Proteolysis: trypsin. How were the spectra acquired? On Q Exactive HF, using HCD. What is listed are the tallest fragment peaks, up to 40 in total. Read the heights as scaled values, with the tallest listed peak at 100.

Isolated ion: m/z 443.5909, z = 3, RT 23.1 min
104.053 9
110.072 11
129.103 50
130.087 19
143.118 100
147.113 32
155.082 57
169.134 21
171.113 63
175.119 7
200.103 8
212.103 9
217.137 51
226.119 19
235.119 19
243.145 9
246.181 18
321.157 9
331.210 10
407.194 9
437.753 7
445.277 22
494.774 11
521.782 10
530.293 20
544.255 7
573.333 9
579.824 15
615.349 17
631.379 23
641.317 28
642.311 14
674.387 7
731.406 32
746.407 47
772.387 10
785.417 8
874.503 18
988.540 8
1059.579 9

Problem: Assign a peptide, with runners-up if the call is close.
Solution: VAVANKDSVAQVK
P(correct): 99%

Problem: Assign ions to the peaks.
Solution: 143.12 (a2), 171.11 (b2), 129.10 (y1-H2O), 746.41 (y7), 147.11 (y1), 631.38 (y6), 445.28 (y4), 530.29 (y10 2+), 130.09 (y1-NH3), 874.50 (y8), 246.18 (y2), 615.35 (y12 2+), 579.82 (y11 2+), 494.77 (y9 2+), 521.78 (y10-NH3 2+), 1059.58 (y10), 243.15 (int. NK), 988.54 (y9), 200.10 (int. AQ), 785.42 (b8), 437.75 (y8 2+)

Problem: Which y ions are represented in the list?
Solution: y1, y2, y4, y6, y7, y8, y9, y10, y11 and y12.